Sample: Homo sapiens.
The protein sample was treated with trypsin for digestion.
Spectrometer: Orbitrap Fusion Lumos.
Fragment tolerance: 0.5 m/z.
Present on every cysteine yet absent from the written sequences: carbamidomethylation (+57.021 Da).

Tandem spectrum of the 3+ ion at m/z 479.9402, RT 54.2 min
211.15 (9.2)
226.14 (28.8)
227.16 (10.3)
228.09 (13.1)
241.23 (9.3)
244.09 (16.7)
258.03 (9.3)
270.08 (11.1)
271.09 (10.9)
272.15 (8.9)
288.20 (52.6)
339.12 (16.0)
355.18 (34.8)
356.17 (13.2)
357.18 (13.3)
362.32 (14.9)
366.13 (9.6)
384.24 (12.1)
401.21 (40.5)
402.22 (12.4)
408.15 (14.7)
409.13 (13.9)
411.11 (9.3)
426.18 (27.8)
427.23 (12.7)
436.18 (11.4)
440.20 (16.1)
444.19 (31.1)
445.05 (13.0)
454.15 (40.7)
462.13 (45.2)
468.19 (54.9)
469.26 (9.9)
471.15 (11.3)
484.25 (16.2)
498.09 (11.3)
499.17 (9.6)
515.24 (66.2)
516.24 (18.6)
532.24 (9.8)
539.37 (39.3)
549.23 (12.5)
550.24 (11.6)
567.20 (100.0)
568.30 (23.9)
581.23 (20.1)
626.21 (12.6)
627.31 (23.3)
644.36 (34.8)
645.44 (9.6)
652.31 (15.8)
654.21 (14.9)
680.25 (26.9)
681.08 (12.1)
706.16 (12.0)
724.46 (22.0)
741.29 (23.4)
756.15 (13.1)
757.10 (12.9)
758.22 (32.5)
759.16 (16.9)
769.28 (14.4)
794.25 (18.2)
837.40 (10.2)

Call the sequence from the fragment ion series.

The neutral mass of the precursor (m/z 479.9402, 3+) is 1436.799 Da.

Starting from water plus a proton (19.018), the y series reads from the C-terminus:
y2 288.20: +269.18 = a gap that may be L/I + R (this step gives no order)
y3 401.21: +113.01 = L/I
y4 515.24: +114.03 = N
y5 644.36: +129.12 = E
y6 758.22: +113.86 = N
Step from the final y ion to the whole peptide (MH+): 679.59 = an open gap

b series | from N-terminus | start H+ (1.007):
b2 211.15: +210.14 = a gap that may be L/I + P (this step gives no order)
b3 339.12: +127.97 = K/Q
b4 468.19: +129.07 = E
b5 567.20: +99.01 = V
b6 680.25: +113.05 = L/I
b7 794.25: +114.00 = N

These steps get as far as (210.14 Da)(K/Q)EVLNENL(269.18 Da), leaving the gaps open. L is written for L/I.

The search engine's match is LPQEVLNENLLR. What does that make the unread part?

The gap of 210.14 is LP, calculated 210.137.
The gap of 269.18 is LR, calculated 269.185.
The peptide's calculated mass is 1436.799 Da.

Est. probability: 99%
Assignments: 211.15 [b2]; 270.08 [y2-H2O]; 288.20 [y2]; 339.12 [b3]; 401.21 [y3]; 402.22 [y3 isotope]; 436.18 [y7(2+)]; 462.13 [b8(2+)]; 468.19 [b4]; 469.26 [b4 isotope]; 515.24 [y4]; 516.24 [y4 isotope]; 549.23 [b5-H2O]; 567.20 [b5]; 568.30 [b5 isotope]; 644.36 [y5]; 645.44 [y5 isotope]; 680.25 [b6]; 681.08 [b6 isotope]; 758.22 [y6]; 759.16 [y6 isotope]; 794.25 [b7]